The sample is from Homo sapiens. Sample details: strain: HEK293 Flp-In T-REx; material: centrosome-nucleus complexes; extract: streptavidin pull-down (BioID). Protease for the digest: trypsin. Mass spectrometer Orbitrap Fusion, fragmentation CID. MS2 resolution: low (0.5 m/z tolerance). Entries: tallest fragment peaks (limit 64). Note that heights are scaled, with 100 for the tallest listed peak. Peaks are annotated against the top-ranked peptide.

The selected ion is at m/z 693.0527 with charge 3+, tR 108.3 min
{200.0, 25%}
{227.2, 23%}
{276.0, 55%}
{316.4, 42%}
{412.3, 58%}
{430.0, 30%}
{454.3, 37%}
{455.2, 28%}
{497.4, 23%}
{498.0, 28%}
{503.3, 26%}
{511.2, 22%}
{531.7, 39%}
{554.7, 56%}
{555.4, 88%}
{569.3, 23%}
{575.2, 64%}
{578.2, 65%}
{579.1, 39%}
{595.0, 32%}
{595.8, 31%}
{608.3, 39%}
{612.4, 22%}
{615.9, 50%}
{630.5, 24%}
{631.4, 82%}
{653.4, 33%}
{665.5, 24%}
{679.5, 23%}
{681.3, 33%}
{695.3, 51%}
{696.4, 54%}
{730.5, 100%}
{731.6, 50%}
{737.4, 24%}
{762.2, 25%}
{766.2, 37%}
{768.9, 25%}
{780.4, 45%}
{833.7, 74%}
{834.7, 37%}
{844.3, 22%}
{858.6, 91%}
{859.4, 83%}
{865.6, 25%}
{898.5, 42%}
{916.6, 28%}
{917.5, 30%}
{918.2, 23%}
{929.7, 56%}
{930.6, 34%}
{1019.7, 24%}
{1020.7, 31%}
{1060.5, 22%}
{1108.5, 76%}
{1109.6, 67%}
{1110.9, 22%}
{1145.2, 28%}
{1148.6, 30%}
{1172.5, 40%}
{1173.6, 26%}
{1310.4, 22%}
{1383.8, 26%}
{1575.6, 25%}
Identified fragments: y5 at 503.3; y6 at 631.4; y6 2+ at 316.4; y7 at 730.5; y8 at 858.6; y8 2+ at 430.0; y9 at 929.7; y11 at 1172.5; y15 2+ at 833.7; b2 at 227.2; b4 at 412.3; b6 at 695.3; b9 at 1019.7; b10 at 1148.6; b10 2+ at 575.2; b17 2+ at 916.6; b12-H2O 2+ at 665.5; y7 M+1 at 731.6; y9 M+1 at 930.6; y11 M+1 at 1173.6
Top candidate: LLGQPWPLNEAQVQASVVK, probability 99%
Formula: C95H153N25O27
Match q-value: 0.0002
Organism: Homo sapiens
Cleavage: one end was not made by the enzyme
Order not fixed by the main ion series: G3-Q4, P5-W6, P7-L8, A15-V17, V18-K19